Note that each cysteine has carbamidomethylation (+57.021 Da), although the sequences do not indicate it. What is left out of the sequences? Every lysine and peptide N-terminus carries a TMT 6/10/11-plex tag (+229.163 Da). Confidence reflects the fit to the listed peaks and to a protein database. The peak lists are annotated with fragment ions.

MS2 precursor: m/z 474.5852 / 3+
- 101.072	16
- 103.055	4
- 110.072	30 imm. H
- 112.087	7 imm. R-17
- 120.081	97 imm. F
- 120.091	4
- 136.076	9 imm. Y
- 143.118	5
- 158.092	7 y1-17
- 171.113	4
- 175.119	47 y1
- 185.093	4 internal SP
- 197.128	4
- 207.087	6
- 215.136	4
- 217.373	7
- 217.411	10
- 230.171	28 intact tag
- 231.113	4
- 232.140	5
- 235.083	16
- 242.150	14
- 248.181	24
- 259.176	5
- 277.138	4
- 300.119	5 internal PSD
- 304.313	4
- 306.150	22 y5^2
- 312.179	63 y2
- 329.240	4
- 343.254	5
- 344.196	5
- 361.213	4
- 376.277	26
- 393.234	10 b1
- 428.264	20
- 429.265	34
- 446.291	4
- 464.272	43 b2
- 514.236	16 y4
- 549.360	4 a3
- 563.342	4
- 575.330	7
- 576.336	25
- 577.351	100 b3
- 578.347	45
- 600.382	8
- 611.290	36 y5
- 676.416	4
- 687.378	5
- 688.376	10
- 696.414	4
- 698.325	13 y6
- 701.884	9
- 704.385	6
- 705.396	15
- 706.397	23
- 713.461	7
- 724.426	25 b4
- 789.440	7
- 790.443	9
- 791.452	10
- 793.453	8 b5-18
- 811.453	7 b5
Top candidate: YALFSPSDHR
Match confidence: 99%
Chemical formula: C62[13C]4H97N16[15N]O18
Error: +2.5 ppm
Matched intensity: 57%
Cleavages seen: 8 of 9
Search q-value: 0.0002
Measured neutral mass: 1420.734 Da

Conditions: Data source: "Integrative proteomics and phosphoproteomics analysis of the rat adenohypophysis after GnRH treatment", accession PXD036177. Species of origin: Rattus norvegicus. The peptides come from proteins digested with trypsin. Which instrument and fragmentation? Q Exactive HF and HCD.